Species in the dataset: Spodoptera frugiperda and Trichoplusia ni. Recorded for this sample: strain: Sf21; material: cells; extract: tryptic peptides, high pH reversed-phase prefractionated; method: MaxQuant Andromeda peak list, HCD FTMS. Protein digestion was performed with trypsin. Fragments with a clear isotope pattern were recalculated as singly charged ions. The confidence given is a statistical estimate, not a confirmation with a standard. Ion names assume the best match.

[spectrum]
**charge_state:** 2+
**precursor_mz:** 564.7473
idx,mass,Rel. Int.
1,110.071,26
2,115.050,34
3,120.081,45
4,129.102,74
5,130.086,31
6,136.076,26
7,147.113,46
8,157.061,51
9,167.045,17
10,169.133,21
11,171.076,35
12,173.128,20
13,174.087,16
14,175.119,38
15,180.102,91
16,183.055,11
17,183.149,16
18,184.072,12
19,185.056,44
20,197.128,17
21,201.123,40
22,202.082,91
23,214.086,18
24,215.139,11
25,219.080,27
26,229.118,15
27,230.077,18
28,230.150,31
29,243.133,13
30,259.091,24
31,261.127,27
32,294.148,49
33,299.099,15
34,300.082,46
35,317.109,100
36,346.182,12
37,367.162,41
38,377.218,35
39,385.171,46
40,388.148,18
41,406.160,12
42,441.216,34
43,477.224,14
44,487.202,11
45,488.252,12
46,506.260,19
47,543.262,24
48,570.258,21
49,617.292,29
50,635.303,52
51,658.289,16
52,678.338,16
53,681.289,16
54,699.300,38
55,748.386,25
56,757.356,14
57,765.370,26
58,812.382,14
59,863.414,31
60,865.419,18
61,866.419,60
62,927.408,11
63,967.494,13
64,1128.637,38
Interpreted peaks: 147.11 = y1 +K; 294.15 = y2 +M(ox); 441.22 = y3 +F; 570.26 = y4 +E; 699.30 = y5 +E; 812.38 = y6 +I; 927.41 = y7 +D; 202.08 = b2 +SN; 317.11 = b3 +D; 129.10 = y1-H2O; 130.09 = y1-NH3; 230.15 = y2-CH4SO; 377.22 = y3-CH4SO; 506.26 = y4-CH4SO; 635.30 = y5-CH4SO; 681.29 = y5-H2O; 748.39 = y6-CH4SO; 863.41 = y7-CH4SO; 184.07 = b2-H2O; 185.06 = b2-NH3; 299.10 = b3-H2O; 300.08 = b3-NH3; 174.09 = a2; 388.15 = int(EEF-H2O); 406.16 = int(EEF); 487.20 = int(DIEE); 120.08 = imm F
Ranked matches:
1. SNDIEEFM(ox)K - high, 99%
Formula: C47H73N11O19S | Monoisotopic mass: 1127.4805 Da | Precursor error: -0.4 ppm | Share of listed intensity explained: 49% | Cleavages seen: 7 of 8 | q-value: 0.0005 | Protein match: Deoxyribodipyrimidine photo-lyase (LOC118282024, A0A9R0ETD8) | Residues: 77-85 | Taxon: Spodoptera frugiperda | Neutral mass: 1127.480 Da | Stretches of unproven order: S1-N2